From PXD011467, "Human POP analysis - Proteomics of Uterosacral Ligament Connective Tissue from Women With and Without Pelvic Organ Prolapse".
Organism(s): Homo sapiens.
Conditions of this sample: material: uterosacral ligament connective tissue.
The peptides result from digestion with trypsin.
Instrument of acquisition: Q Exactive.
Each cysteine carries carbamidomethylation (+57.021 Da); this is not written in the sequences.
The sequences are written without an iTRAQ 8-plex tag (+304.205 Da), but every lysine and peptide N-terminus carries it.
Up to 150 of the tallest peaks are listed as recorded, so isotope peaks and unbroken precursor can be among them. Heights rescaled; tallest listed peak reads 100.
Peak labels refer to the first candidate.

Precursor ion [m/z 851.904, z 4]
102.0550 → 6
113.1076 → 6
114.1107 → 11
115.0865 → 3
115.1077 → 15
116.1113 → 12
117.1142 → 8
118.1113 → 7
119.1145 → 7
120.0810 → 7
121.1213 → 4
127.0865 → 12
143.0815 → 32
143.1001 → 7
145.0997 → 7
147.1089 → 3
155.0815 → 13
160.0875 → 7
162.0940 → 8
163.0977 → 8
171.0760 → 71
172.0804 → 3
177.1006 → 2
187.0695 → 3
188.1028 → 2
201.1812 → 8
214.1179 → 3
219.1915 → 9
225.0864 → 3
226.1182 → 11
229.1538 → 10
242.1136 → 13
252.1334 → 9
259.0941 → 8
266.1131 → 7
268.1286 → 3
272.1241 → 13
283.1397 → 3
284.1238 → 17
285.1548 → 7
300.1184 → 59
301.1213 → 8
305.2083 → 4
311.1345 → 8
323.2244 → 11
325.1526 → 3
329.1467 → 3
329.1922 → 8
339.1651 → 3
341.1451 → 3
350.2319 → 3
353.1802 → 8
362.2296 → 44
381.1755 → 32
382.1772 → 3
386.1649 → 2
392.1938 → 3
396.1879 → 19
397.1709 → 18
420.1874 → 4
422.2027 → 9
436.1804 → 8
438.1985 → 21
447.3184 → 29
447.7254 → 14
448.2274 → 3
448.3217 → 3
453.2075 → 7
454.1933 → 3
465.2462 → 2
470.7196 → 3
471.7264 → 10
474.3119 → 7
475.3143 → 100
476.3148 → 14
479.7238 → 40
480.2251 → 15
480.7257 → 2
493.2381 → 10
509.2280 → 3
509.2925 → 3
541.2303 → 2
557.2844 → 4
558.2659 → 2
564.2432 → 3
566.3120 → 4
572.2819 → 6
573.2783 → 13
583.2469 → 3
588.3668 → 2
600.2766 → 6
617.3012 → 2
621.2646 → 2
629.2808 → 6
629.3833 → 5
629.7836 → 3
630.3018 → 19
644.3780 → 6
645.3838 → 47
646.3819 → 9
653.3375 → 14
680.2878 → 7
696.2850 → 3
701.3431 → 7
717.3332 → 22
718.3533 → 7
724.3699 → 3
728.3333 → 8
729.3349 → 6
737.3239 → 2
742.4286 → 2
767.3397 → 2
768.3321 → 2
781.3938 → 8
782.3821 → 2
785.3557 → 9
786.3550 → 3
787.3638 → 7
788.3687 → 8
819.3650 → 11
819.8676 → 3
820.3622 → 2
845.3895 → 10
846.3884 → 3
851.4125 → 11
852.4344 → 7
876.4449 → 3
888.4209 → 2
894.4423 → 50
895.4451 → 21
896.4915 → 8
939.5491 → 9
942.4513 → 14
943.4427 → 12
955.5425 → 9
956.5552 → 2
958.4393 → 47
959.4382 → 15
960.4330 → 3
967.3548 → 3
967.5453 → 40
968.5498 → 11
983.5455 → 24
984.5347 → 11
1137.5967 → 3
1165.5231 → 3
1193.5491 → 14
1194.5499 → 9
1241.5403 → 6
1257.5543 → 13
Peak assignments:
y3 +GPR: 329.1922
y5 +PM[Oxidation]: 573.2783
y6 +G: 630.3018
y7 +S: 717.3332
y8 +A: 788.3687
y9 +G: 845.3895
y10 +P[Oxidation]: 958.4393
y10++: 479.7238
y13 +P[Oxidation]GE: 1257.5543
y13++: 629.2808
y17++: 819.3650
b1 +G: 362.2296
b2 +L: 475.3143
b3 +P[Oxidation]: 588.3668
b4 +G: 645.3838
b5 +P: 742.4286
b8 +P[Oxidation]GA: 983.5455
y7-CH4SO: 653.3375
y8-CH4SO: 724.3699
y9-CH4SO: 781.3938
y10-CH4SO: 894.4423
y10-CH4SO++: 447.7254
y10-H2O++: 470.7196
y12-NH3++: 564.2432
y13-CH4SO: 1193.5491
y17-CH4SO++: 787.3638
a2: 447.3184
int. P[Oxidation]GA: 242.1136
int. GPP: 252.1334
int. PGE-H2O: 266.1131
int. P[Oxidation]GP: 268.1286
int. GPQ: 283.1397
int. PGE: 284.1238
int. GEP[Oxidation]: 300.1184
int. GPP[Oxidation]G: 325.1526
int. P[Oxidation]GAS: 329.1467
int. PP[Oxidation]GA: 339.1651
int. P[Oxidation]GPP[Oxidation]: 381.1755
int. P[Oxidation]GASG: 386.1649
int. P[Oxidation]GPQ: 396.1879
int. PGEP[Oxidation]: 397.1709
int. P[Oxidation]GPP[Oxidation]G: 438.1985
int. P[Oxidation]GPQG: 453.2075
int. PGEP[Oxidation]G: 454.1933
int. PQGFQ: 558.2659
int. P[Oxidation]GPQGF: 600.2766
Imm-E: 102.0550
tag reporter: 113.1076
tag reporter: 114.1107
tag reporter: 115.1077
tag reporter: 116.1113
tag reporter: 117.1142
tag reporter: 118.1113
tag reporter: 119.1145
tag reporter: 121.1213
int. GEP[Oxidation] 13C: 301.1213
int. P[Oxidation]GPP[Oxidation] 13C: 382.1772
y10-CH4SO++ 13C: 448.2274
a2 13C: 448.3217
b2 13C: 476.3148
y10++ 13C: 480.2251
y10++ 13C2: 480.7257
y13++ 13C: 629.7836
b4 13C: 646.3819
y17++ 13C: 819.8676
y17++ 13C2: 820.3622
y9 13C: 846.3884
y10-CH4SO 13C: 895.4451
y10 13C: 959.4382
y10 13C2: 960.4330
y13-CH4SO 13C: 1194.5499
Proposed peptide: GLP[Oxidation]GPP[Oxidation]GAP[Oxidation]GPQGFQGPPGEP[Oxidation]GEP[Oxidation]GASGPM[Oxidation]GPR, 25%; or GLP[Oxidation]GPP[Oxidation]GAP[Oxidation]GPQGFQGPPGEP[Oxidation]GEP[Oxidation]GASGP[Oxidation]MGPR, 5%; or none of these, 70%